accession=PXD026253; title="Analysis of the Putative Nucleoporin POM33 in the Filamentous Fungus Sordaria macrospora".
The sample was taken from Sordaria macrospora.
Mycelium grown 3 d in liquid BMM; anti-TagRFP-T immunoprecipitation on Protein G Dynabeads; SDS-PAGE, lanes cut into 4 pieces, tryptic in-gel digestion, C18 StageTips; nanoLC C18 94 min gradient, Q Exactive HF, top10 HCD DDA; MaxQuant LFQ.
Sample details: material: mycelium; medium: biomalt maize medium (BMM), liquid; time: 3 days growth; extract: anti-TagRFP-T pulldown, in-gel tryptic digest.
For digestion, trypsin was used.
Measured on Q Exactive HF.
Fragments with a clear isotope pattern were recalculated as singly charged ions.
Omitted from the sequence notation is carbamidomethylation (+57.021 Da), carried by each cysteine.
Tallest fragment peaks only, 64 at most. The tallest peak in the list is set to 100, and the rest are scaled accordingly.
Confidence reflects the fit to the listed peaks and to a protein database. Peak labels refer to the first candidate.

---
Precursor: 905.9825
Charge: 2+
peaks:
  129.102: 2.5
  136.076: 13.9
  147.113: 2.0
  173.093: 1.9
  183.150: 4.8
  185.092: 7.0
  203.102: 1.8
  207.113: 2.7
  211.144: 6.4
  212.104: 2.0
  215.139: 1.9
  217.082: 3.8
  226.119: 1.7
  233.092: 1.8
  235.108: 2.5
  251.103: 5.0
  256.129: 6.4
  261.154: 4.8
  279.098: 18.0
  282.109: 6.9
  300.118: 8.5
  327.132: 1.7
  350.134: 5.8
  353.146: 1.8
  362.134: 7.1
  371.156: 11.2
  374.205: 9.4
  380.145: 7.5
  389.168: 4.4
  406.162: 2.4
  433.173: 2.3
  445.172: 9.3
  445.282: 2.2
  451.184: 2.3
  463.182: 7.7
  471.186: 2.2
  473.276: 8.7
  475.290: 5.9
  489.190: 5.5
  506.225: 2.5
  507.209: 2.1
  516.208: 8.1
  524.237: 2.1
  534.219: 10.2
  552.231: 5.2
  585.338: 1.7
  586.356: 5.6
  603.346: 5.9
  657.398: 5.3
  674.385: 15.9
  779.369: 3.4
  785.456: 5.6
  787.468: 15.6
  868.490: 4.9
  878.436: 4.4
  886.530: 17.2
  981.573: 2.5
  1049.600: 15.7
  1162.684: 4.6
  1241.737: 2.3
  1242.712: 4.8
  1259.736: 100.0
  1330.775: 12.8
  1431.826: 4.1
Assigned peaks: y1 147.113 | y2 261.154 | y4 475.290 | y5 603.346 | y6 674.385 | y7 787.468 | y8 886.530 | y9 1049.600 | y10 1162.684 | y11 1259.736 | y12 1330.775 | y13 1431.826 | b2 279.098 | b3 380.145 | b5 552.231 | y1-H2O 129.102 | y5-H2O 585.338 | y11-H2O 1241.737 | y11-NH3 1242.712 | b3-H2O 362.134 | b4-H2O 463.182 | b5-H2O 534.219 | a2 251.103 | a5 524.237 | internal-TA 173.093 | internal-PL-CO 183.150 | internal-TT-H2O 185.092 | internal-TT 203.102 | internal-PL 211.144 | internal-TL 215.139 | internal-DT 217.082 | internal-PLY 374.205 | internal-DTTA 389.168 | internal-PLYV 473.276 | internal-PLYVL 586.356 | internal-PLYVLA 657.398 | Y immonium 136.076
Best candidate: YDTTAPLYVLAQTLNK - 99%
PTMs: none
Molecular formula: C83H131N19O26
Backbone bonds with an ion: 13 of 15
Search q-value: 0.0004
Source protein: alpha-amylase (SMACR_03618, A0A8S9A1M9)
Position in protein: 376-391
Neutral mass: 1809.950 Da
Order not fixed by the main ion series: Y1-D2, T13-L14